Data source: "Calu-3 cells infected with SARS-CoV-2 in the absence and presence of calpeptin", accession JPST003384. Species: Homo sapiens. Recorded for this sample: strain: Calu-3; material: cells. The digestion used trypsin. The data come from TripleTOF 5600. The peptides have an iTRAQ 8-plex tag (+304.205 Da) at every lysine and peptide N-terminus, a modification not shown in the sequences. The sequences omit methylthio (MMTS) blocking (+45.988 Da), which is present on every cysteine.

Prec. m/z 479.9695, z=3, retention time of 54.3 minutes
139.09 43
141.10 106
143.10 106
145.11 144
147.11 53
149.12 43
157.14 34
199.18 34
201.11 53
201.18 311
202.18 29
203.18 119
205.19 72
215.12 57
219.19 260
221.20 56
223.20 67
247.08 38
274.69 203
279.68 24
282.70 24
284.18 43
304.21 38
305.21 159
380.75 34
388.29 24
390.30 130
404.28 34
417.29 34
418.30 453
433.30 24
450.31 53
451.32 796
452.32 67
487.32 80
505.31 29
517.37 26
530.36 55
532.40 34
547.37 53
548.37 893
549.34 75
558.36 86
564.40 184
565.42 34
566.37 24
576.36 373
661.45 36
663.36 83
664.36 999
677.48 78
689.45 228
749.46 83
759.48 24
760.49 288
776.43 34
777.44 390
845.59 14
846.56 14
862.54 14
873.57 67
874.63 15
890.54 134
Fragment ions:
y1 +K 451.32
y2 +P 548.37
y2^2 274.69
y3 +L 661.45
b1 +L 418.30
b2 +M 549.34
b3 +D 664.36
b4 +L 777.44
b5 +L 890.54
a1 390.30
a5 862.54
whole tag 305.21
Leading candidate: LMDLLPK
ID confidence: toss-up
Other contenders: IMDLLPK - toss-up
Precursor neutral mass: 1436.887 Da